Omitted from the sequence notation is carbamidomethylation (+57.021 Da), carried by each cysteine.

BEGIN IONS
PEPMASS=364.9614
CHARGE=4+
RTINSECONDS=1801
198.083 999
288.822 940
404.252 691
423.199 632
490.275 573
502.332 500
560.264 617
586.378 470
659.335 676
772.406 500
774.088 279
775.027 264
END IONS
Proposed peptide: VADVHHLLPASGLK (prob. 0.60)
Interpreted peaks: 404.252 [y4], 659.335 [b6], 423.199 [int. ADVH], 772.406 [b7]

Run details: Taxonomy: Caulobacter vibrioides NA1000. Experimental condition: strain: NA1000; medium: PYE. Proteolytic enzyme: trypsin. Instrument = timsTOF Pro.